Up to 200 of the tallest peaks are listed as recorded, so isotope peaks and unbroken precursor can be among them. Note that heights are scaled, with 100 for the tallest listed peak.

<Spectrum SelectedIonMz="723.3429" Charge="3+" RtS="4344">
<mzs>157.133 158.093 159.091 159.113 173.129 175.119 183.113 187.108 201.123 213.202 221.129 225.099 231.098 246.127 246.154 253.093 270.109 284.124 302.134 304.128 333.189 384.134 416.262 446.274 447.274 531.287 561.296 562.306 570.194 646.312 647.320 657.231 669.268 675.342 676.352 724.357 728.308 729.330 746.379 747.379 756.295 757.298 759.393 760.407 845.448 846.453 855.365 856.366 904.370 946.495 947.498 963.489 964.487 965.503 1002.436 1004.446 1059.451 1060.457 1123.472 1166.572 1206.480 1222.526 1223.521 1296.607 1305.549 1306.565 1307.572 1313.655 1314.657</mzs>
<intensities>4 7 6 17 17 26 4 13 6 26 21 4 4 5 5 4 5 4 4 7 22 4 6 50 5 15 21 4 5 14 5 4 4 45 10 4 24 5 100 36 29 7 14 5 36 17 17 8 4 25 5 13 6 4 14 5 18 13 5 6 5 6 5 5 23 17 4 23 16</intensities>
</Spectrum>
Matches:
#1 VSDAMDHVFGYTVANDLSAR (99%)
Molecular formula: C93H142N26O32S | Monoisotopic mass: 2167.0004 Da | Precursor mass error: +3.0 ppm | Share of listed intensity explained: 74% | Backbone bonds with an ion: 15 of 19 | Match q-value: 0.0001
Peak assignments:
m/z 746.379: y7
m/z 446.274: y4
m/z 675.342: y6
m/z 845.448: y8
m/z 747.379: y7 isotope
m/z 756.295: b7
m/z 175.119: y1
m/z 946.495: y9
m/z 728.308: a7
m/z 1305.549: b12-18
m/z 1313.655: y12
m/z 333.189: y3
m/z 561.296: y5
m/z 1059.451: b10
m/z 855.365: b8
m/z 846.453: y8 isotope
m/z 173.129: internal TV-28
m/z 159.113: a2
m/z 1314.657: y12 isotope
m/z 1002.436: b9
m/z 1060.457: b10 isotope
m/z 187.108: b2
m/z 856.366: b8 isotope
m/z 757.298: b7 isotope
m/z 158.093: y1-17
m/z 1166.572: y11
m/z 201.123: internal TV
m/z 1222.526: b11
m/z 1223.521: b11 isotope
m/z 447.274: y4 isotope
m/z 1296.607: y12-17
m/z 246.154: y2
m/z 947.498: y9 isotope
m/z 183.113: internal TV-18
m/z 225.099: internal DH-28
m/z 284.124: b3-18
m/z 384.134: internal MDH
m/z 302.134: b3
m/z 253.093: internal DH

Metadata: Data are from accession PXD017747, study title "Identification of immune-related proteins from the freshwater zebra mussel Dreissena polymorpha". The specimen is from Dreissena polymorpha. enzyme=trypsin. Mass spectrometer used: Q Exactive HF.